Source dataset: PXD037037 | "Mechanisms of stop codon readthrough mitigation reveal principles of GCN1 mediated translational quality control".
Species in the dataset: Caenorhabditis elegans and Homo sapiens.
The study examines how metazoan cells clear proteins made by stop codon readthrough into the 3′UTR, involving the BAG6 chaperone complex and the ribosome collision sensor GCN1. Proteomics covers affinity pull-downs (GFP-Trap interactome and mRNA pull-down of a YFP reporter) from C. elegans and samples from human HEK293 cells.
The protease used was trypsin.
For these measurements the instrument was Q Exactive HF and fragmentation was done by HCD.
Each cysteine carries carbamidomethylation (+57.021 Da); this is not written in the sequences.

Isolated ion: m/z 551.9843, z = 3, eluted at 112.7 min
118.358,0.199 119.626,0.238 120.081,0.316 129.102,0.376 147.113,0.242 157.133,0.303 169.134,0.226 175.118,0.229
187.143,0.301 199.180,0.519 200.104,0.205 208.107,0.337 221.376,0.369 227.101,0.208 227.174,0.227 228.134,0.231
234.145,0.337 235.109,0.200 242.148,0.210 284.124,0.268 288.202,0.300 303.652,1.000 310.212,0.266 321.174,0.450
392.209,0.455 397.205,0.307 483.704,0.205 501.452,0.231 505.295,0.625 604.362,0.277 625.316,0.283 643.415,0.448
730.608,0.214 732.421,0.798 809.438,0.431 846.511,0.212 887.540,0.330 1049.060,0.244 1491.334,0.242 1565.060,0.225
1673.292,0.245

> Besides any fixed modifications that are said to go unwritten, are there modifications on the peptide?
None.

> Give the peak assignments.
{"y1": 147.113, "y2": 234.145, "y3": 321.174, "y4": 392.209, "y5": 505.295, "y6": 604.362, "y8": 732.421, "b2": 227.174, "b6": 625.316, "b8": 809.438, "y1-18": 129.102, "a2": 199.180, "int. GAV": 228.134, "int. GLA": 242.148, "int. PEG": 284.124, "int. PEGL": 397.205}

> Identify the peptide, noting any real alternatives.
ILDPEGLALGAVIASSK (near certain)

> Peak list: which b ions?
b2, b6 and b8.

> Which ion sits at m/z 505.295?
The peak at m/z 505.295 is the ion y5, which here means the last 5 residues (IASSK), charge 1+.

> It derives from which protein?
pre-rRNA 2'-O-ribose RNA methyltransferase FTSJ3 (FTSJ3, Q8IY81, Homo sapiens), residues 662 to 678.